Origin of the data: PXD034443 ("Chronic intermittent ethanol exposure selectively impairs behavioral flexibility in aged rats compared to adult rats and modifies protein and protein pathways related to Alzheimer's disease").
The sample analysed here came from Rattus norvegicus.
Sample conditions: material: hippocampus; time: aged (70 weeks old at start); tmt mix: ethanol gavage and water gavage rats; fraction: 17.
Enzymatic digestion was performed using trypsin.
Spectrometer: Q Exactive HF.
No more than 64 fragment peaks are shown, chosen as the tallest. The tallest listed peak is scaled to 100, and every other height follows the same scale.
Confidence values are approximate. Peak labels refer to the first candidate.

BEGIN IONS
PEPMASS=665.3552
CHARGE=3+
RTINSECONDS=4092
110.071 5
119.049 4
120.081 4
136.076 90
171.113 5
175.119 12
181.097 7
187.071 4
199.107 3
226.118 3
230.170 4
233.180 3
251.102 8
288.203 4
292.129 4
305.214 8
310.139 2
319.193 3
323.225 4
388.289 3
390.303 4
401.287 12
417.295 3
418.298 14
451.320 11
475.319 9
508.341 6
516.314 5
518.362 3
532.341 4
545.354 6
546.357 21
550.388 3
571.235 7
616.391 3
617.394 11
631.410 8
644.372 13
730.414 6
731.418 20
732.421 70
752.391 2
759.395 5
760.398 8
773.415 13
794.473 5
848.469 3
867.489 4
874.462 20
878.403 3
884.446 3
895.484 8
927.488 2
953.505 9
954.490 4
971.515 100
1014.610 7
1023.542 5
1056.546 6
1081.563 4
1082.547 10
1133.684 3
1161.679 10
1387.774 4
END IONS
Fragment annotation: 136.076 = Imm-Y; 171.113 = internal-PT-CO; 175.119 = y1; 181.097 = internal-PT-H2O; 187.071 = internal-AD; 199.107 = internal-PT; 226.118 = internal-QP; 288.203 = y2; 292.129 = internal-YQ; 305.214 = intact tag; 390.303 = a1; 401.287 = y3; 418.298 = b1; 475.319 = b2; 516.314 = y4; 518.362 = a3; 546.357 = b3; 571.235 = internal-PTEQD; 617.394 = b4; 644.372 = y5; 732.421 = b5; 773.415 = y6; 867.489 = a6; 874.462 = y7; 895.484 = b6; 953.505 = y8-H2O; 954.490 = y8-NH3; 971.515 = y8; 1023.542 = b7; 1081.563 = y9-H2O; 1082.547 = y9-NH3
Top candidate: (+304.21)-IGAADYQPTEQDILR (0.99)
Mass error: -0.2 ppm
Intensity explained: 74%
Bonds covered: 14 of 14
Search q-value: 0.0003
Source protein: Guanine nucleotide-binding protein G(o) subunit alpha (Gnao1, P59215)
Species: Rattus norvegicus